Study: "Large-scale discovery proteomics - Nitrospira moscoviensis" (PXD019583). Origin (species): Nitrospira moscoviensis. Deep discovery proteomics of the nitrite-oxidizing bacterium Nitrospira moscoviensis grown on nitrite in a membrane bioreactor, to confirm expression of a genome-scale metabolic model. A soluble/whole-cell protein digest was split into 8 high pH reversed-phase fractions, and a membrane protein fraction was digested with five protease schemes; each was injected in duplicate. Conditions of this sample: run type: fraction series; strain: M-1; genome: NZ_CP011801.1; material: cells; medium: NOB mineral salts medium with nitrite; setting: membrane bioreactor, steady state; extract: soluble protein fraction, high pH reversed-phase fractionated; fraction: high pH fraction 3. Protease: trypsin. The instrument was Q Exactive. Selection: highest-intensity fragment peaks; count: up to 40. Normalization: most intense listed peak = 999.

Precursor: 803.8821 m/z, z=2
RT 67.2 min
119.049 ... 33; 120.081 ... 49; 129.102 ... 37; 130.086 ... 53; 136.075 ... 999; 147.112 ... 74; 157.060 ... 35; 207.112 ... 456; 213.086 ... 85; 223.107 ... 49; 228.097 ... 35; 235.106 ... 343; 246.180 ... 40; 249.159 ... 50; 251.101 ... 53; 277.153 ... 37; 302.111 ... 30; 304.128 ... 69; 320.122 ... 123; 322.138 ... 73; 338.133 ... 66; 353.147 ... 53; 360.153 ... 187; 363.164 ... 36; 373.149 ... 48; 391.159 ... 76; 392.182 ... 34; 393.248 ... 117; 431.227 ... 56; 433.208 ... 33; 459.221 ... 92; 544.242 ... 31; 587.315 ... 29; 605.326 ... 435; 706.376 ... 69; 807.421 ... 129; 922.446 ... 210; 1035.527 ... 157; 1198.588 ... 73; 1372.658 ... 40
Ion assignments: imm(F) (120.08), y1-H2O (129.10), y1-NH3 (130.09), imm(Y) (136.08), y1 (147.11), a2 (207.11), internal PD (213.09), internal SY-CO (223.11), b2 (235.11), y2 (246.18), internal YL-CO (249.16), internal SY (251.10), internal YL (277.15), b3-H2O (304.13), internal SSY-H2O (320.12), b3 (322.14), internal SSY (338.13), internal PDF (360.15), b4-H2O (391.16), internal YLD (392.18), y3 (393.25), internal PDFV (459.22), y5-H2O (587.32), y5 (605.33), y6 (706.38), y7 (807.42), y8 (922.45), y9 (1035.53), y10 (1198.59), y12 (1372.66)
Best candidate: YASSYLDTTPDFVK
Posterior probability: 99%
Formula: C74H107N15O25 | Monoisotopic mass: 1605.7563 Da | Bond coverage: 11 of 13 | From protein: Acetolactate synthase (ilvI, A0A0K2G8J7) | Residues: 492-505 | Species: Nitrospira moscoviensis